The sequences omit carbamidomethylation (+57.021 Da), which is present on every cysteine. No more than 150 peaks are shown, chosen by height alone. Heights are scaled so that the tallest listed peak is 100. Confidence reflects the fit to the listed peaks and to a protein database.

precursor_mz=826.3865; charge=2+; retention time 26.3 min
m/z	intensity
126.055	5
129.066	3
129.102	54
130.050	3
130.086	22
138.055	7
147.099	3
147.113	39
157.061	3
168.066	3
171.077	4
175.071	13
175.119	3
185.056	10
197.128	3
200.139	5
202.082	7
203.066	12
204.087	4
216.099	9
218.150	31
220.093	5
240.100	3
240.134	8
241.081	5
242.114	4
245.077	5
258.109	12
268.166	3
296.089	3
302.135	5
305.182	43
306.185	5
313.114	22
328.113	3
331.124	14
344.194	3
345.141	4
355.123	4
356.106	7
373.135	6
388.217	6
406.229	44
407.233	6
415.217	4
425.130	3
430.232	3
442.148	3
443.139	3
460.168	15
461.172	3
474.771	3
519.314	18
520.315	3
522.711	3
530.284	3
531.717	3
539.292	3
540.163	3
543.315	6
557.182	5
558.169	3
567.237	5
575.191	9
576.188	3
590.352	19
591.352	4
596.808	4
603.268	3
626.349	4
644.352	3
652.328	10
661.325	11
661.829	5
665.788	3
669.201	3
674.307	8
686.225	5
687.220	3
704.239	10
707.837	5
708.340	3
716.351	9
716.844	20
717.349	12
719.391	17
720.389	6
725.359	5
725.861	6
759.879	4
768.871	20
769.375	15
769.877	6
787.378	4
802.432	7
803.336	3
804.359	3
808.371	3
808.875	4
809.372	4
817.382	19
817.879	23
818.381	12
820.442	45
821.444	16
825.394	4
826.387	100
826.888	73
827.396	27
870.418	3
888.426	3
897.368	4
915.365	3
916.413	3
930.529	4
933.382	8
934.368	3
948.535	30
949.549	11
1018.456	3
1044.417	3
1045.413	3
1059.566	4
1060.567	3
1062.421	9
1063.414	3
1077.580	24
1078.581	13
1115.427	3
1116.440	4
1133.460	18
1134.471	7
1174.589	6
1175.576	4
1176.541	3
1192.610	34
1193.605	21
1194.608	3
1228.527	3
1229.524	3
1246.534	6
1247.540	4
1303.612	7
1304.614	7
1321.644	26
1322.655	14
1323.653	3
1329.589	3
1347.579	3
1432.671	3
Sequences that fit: {"DSQEDEKTEALTSAK": "99%"}
Bonds covered: 14 of 14
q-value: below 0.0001
Source protein: Gelsolin (GSN, A0A5F9DBJ1)
Residues: 663-677
Protein's organism: Oryctolagus cuniculus
Interpreted peaks: 129.102 [y1-H2O], 130.086 [y1-NH3], 147.113 [y1], 175.071 [a2], 185.056 [b2-H2O], 200.139 [y2-H2O], 203.066 [b2], 216.099 [internal-SQ], 218.150 [y2], 240.100 [internal-QE-H2O], 245.077 [internal-ED], 258.109 [internal-QE], 302.135 [internal-TEA], 305.182 [y3], 306.185 [y3+i], 313.114 [b3-H2O], 331.124 [b3], 345.141 [internal-SQE], 355.123 [internal-QED-H2O], 373.135 [internal-QED], 388.217 [y4-H2O], 406.229 [y4], 407.233 [y4+i], 415.217 [internal-TEAL], 430.232 [internal-KTEA], 443.139 [b4-NH3], 460.168 [b4], 461.172 [b4+i], 474.771 [y9(2+)], 519.314 [y5], 520.315 [y5+i], 522.711 [b9-H2O(2+)], 530.284 [y10-H2O(2+)], 531.717 [b9(2+)], 539.292 [y10(2+)], 557.182 [b5-H2O], 558.169 [b5-NH3], 567.237 [b10(2+)], 575.191 [b5], 590.352 [y6], 591.352 [y6+i], 596.808 [y11(2+)], 652.328 [y12-H2O(2+)], 661.325 [y12(2+)], 661.829 [y12(2+)+i], 665.788 [b12-NH3(2+)], 674.307 [b12(2+)], 686.225 [b6-H2O], 687.220 [b6-NH3], 704.239 [b6], 716.351 [y13-H2O(2+)], 716.844 [y13-NH3(2+)], 717.349 [y13-NH3(2+)+i], 719.391 [y7], 720.389 [y7+i], 725.359 [y13(2+)], 725.861 [y13(2+)+i], 759.879 [y14-H2O(2+)], 768.871 [y14(2+)], 769.375 [y14(2+)+i], 769.877 [y14(2+)+2i], 802.432 [y8-H2O], 817.382 [precursor-H2O(2+)], 817.879 [precursor-NH3(2+)], 818.381 [precursor-NH3(2+)+i], 820.442 [y8], 821.444 [y8+i], 826.387 [precursor(2+)], 826.888 [precursor(2+)+i], 827.396 [precursor(2+)+2i], 915.365 [b8-H2O], 930.529 [y9-H2O], 933.382 [b8], 948.535 [y9], 1044.417 [b9-H2O], 1045.413 [b9-H2O+i], 1059.566 [y10-H2O], 1060.567 [y10-H2O+i], 1062.421 [b9], 1077.580 [y10], 1078.581 [y10+i], 1116.440 [b10-NH3], 1133.460 [b10], 1134.471 [b10+i], 1174.589 [y11-H2O], 1175.576 [y11-NH3], 1192.610 [y11], 1193.605 [y11+i], 1194.608 [y11+2i], 1228.527 [b11-H2O], 1229.524 [b11-H2O+i], 1246.534 [b11], 1247.540 [b11+i], 1321.644 [y12], 1322.655 [y12+i], 1323.653 [y12+2i], 1329.589 [b12-H2O], 1347.579 [b12], 1432.671 [y13-NH3]

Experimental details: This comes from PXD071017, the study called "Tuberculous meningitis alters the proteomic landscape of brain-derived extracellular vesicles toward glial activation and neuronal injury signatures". Sample: Oryctolagus cuniculus. Conditions of this sample: material: brain-derived extracellular vesicles. Proteins were cut into peptides with trypsin. Instrument of acquisition: Orbitrap Exploris 240.